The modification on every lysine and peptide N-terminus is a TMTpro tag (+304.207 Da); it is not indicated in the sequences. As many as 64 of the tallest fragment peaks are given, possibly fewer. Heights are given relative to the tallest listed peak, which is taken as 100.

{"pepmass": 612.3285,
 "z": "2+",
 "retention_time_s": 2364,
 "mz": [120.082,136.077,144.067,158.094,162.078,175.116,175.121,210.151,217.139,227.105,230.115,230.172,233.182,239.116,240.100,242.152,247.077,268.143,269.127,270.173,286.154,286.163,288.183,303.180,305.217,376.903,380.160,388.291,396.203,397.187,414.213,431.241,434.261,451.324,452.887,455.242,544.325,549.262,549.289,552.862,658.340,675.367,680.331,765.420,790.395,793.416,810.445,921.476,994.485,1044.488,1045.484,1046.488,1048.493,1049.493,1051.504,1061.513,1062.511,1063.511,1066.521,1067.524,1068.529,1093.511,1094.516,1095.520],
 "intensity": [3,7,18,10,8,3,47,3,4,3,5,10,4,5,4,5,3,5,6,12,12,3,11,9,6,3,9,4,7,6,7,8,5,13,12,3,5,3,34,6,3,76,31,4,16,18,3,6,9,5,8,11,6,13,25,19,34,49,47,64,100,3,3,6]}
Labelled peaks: y1-17 = 158.094, y1 = 175.121, y2-17 = 286.154, y2 = 303.180, cleaved tag = 305.217, y3-17 = 414.213, y3 = 431.241, b1 = 434.261, y4 = 544.325, b2 = 549.289, y5-17 = 658.340, y5 = 675.367, b3 = 680.331, a4 = 765.420, y6 = 790.395, b4 = 793.416, b5 = 921.476
Best candidate: EDMLQQR (near certain)
Modifications: only the fixed ones; Formula: C44[13C]7H87N13[15N]2O17S; Monoisotopic mass: 1222.6301 Da; Matched intensity: 33%; Bond coverage: 6 of 6; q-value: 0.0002; Protein's organism: Mus musculus

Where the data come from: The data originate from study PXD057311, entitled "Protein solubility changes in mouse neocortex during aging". Taxonomy: Mus musculus. Recorded for this sample: run type: fraction series; material: neocortex; fraction: basic pH fraction 42. Protein cleavage by trypsin. Instrument = Orbitrap Exploris 480; fragmentation = HCD.